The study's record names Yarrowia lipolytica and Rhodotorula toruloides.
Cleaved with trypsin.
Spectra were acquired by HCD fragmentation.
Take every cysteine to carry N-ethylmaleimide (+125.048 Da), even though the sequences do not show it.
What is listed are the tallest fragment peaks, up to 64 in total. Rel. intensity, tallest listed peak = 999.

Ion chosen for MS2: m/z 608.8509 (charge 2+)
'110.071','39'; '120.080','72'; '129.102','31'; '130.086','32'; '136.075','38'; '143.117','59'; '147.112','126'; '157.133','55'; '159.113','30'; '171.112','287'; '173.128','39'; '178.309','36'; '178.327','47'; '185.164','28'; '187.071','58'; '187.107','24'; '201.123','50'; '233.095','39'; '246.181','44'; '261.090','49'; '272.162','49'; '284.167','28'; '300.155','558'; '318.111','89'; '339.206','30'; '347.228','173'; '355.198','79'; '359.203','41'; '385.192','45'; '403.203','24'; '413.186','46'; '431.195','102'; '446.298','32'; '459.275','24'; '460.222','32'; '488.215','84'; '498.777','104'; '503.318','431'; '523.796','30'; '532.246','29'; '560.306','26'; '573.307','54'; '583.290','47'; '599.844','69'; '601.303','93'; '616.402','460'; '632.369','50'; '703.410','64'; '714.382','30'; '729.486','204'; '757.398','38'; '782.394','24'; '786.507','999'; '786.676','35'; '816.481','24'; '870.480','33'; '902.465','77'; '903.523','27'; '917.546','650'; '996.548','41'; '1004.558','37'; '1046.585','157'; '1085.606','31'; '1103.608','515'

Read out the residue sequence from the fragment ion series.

Precursor: m/z 608.8509; charge: 2+; neutral mass: 1215.687 Da.

Reading the y ions from the C-terminus, with water plus a proton (19.018) as the start:
y1 147.112: +128.094 = K
y2 246.181: +99.069 = V
y3 347.228: +101.047 = T
y4 446.298: +99.070 = V
y5 503.318: +57.020 = G
y6 616.402: +113.084 = L/I
y7 729.486: +113.084 = L/I
y8 786.507: +57.021 = G
y9 917.546: +131.039 = M
y10 1046.585: +129.039 = E
y11 1103.608: +57.023 = G
Spacing between the final y ion and MH+: 113.09 = L/I

b fragments, read from the N-terminus, starting with one proton (1.007):
b2 171.112: +170.105 = maybe A + V, or G + L/I; order not shown
b3 300.155: +129.043 = E
b4 431.195: +131.040 = M
b5 488.215: +57.020 = G
b6 601.303: +113.088 = L/I
b7 714.382: +113.079 = L/I
b? 870.480: +156.098 = maybe R, or G + V; order not shown
Subtracting water and the last b ion from MH+: 328.20 = residues not identified by this step

The matched peptide is LGEMGLLGVTVK, calculated mass 1215.690 Da. The masses do not tell L from I, so that choice is not read from the ladders.

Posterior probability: 0.99
Identified fragments:
129.102	y1-H2O
130.086	y1-NH3
143.117	a2
147.112	y1
171.112	b2
173.128	internal-VT-CO
187.071	internal-GE
201.123	internal-VT
233.095	internal-EM-CO
246.181	y2
261.090	internal-EM
272.162	a3
300.155	b3
318.111	internal-GEM
347.228	y3
403.203	a4
413.186	b4-H2O
431.195	b4
446.298	y4
459.275	y9(2+)
460.222	a5
488.215	b5
503.318	y5
523.796	y10(2+)
573.307	a6
583.290	b6-H2O
599.844	precursor-H2O(2+)
601.303	b6
616.402	y6
714.382	b7
729.486	y7
786.507	y8
870.480	b9
917.546	y9
1046.585	y10
1085.606	y11-H2O
1103.608	y11